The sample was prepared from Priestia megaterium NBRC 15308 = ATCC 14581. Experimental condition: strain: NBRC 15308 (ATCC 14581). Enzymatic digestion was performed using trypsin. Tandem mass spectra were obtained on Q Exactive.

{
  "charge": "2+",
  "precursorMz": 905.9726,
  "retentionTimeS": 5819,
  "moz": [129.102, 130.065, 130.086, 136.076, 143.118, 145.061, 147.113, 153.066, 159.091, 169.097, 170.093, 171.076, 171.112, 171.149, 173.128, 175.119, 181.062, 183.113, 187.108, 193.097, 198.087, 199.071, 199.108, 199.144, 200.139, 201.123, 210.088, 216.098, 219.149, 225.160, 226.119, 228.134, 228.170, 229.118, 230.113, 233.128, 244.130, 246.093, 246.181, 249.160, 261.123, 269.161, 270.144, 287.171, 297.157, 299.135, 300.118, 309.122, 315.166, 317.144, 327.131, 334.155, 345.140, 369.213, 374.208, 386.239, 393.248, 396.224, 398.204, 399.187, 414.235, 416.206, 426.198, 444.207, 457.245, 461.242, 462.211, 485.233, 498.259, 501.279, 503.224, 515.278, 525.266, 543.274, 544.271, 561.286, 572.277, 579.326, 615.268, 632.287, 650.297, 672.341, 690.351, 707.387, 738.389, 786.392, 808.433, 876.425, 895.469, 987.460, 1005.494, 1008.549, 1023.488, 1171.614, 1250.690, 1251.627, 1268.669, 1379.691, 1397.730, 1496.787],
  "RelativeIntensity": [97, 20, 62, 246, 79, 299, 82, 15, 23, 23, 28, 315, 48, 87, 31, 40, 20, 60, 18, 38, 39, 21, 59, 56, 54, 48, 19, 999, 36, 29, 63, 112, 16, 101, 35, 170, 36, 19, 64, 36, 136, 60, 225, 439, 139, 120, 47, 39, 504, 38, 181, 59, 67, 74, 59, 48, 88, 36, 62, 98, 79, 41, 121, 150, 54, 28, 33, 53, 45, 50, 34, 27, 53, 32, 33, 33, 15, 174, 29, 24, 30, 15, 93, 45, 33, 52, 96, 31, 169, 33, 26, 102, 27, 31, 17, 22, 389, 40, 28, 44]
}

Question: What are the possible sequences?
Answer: SGAVVEPYLSTQWFVK (99%)

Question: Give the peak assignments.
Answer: 129.102 -> y1-H2O, 130.086 -> y1-NH3, 136.076 -> Imm-Y, 143.118 -> int(AV-CO), 145.061 -> b2, 147.113 -> y1, 159.091 -> Imm-W, 171.112 -> int(AV), 171.149 -> int(VV-CO), 173.128 -> int(LS-CO), 183.113 -> int(LS-H2O), 198.087 -> b3-H2O, 199.144 -> int(VV), 201.123 -> int(LS), 216.098 -> b3, 228.134 -> int(GAV), 228.170 -> y2-H2O, 229.118 -> int(VE), 230.113 -> int(TQ), 233.128 -> int(PY-CO), 246.181 -> y2, 261.123 -> int(PY), 287.171 -> a4, 297.157 -> b4-H2O, 299.135 -> int(STQ-H2O), 315.166 -> b4, 317.144 -> int(STQ), 334.155 -> int(WF), 374.208 -> int(PYL), 386.239 -> a5, 393.248 -> y3, 396.224 -> b5-H2O, 414.235 -> b5, 461.242 -> int(PYLS), 462.211 -> int(QWF), 503.224 -> int(STQW), 515.278 -> a6, 525.266 -> b6-H2O, 543.274 -> b6, 579.326 -> y4, 707.387 -> y5, 808.433 -> y6, 895.469 -> y7, 1008.549 -> y8, 1171.614 -> y9, 1268.669 -> y10, 1379.691 -> y11-H2O, 1496.787 -> y12

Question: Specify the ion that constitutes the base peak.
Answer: The annotation at m/z 216.098 is b3, which stands for the first 3 residues (SGA), charge 1+.

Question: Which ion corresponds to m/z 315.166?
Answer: The peak at m/z 315.166 comes from b4, that is, the first 4 residues (SGAV), charge 1+.